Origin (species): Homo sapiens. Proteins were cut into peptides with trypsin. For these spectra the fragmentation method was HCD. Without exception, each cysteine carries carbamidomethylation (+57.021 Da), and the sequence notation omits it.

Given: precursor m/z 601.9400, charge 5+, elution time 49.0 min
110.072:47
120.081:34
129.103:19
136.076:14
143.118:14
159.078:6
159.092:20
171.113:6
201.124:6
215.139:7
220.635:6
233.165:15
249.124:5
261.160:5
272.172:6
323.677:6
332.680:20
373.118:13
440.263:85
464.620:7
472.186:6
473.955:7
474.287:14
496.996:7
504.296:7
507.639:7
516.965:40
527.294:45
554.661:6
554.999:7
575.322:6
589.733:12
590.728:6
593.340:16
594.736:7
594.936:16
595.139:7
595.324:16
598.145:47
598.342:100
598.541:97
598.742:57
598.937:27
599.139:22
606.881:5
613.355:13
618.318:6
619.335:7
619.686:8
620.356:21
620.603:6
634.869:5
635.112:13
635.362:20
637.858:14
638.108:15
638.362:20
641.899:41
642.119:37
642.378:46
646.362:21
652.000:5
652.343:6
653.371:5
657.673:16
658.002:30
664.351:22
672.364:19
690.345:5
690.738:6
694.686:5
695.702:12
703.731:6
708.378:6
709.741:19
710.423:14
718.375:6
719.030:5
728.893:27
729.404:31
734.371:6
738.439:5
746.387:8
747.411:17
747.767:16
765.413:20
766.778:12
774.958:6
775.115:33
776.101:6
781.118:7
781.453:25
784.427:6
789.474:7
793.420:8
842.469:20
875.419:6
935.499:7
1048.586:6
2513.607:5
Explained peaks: y2 272.172, y4 440.263, y4++ 220.635, y5 527.294, y6 664.351, y6++ 332.680, y7 765.413, y9 935.499, y10 1048.586, y11++ 575.322, y13++ 672.364, y14++ 728.893, y15++ 793.420, b11++ 641.899, b12++ 710.423, b12+++ 473.955, b13++ 774.958, b13+++ 516.965, b14+++ 554.661, b18+++ 690.738, b19+++ 709.741, b21+++ 781.118, y6-H2O++ 323.677, y15-H2O++ 784.427, prec-H2O^5 598.145, prec-NH3^5 598.342, imm H 110.072, imm F 120.081, b12+++ isotope 474.287, b14+++ isotope 554.999, prec-NH3^5 isotope 598.541, prec-NH3^5 2nd isotope 598.742, prec-NH3^5 3rd isotope 598.937, b21+++ isotope 781.453
Best match: RRGRNLFVVLAHEIGHTLGLTHSPAPR at M+1
Probability: 85%
Modifications: none
Molecular formula: C133H218N46O34
Theoretical neutral mass: 3003.6744 Da
Source protein: Matrix metalloproteinase-28 (MMP28, Q9H239)
Protein positions: 229-255
Organism: Homo sapiens
Order taken from the database: R1-A11, G15-H16, P24-A25, P26-R27